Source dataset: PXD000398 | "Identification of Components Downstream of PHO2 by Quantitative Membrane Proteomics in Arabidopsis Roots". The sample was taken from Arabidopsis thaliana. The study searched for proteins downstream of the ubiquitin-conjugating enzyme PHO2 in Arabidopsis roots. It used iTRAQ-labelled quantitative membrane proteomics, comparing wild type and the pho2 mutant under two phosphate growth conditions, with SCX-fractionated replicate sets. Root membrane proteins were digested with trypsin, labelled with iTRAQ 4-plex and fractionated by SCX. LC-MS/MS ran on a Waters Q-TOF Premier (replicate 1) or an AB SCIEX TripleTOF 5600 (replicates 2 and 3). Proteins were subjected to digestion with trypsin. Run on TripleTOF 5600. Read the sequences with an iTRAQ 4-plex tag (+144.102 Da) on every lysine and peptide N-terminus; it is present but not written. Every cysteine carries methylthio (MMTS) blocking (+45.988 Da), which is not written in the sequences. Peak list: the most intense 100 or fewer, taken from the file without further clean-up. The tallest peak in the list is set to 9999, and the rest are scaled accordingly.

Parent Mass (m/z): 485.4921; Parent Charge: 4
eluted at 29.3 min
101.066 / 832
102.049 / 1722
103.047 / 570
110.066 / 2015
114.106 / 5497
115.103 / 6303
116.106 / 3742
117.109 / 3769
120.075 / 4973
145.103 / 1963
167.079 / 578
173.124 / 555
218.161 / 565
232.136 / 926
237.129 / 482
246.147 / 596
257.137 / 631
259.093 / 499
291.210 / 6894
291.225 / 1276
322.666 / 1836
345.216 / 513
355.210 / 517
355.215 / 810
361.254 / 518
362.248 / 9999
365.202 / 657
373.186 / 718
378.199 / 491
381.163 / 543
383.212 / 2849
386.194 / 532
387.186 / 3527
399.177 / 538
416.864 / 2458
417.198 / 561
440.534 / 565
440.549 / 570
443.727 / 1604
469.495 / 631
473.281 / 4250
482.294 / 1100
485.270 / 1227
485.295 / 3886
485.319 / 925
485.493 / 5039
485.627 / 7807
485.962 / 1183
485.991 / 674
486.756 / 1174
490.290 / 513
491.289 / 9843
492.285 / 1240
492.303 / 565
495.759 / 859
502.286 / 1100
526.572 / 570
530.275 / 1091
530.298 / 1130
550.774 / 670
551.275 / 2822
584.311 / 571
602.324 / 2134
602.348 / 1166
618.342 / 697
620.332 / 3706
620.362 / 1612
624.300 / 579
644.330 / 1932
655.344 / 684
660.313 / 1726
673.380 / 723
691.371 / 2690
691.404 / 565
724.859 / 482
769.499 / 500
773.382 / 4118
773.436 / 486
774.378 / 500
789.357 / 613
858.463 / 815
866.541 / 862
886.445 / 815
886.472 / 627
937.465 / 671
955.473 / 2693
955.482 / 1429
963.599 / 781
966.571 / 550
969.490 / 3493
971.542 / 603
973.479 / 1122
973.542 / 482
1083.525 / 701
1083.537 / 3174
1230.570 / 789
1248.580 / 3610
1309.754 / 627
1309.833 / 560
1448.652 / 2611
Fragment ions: y1 291.210, y2 362.248, y3 491.289, y3^2 246.147, y4 620.332, y5 691.371, b2 383.212, b3 530.275, b4 644.330, b4^2 322.666, b5 773.382, b5^2 387.186, b6 886.445, b6^2 443.727, b7 973.479, b8^2 551.275, b9 1248.580, b10^2 660.313, b11 1448.652, b12^2 789.357, y2-NH3 345.216, y3-H2O 473.281, y4-H2O 602.324, b2-H2O 365.202, b7-H2O 955.473, b8-H2O 1083.537, b9-H2O 1230.570, a1 218.161, a2 355.215, a3 502.286, int EE 259.093, int HFN 399.177, reporter 114.106, reporter 115.103, reporter 116.106, reporter 117.109, b5 isotope 774.378
Proposed peptide: THFNELSQM[Oxidation]AEEAK (0.99)
Mass error: -0.2 ppm
Intensity explained: 58%
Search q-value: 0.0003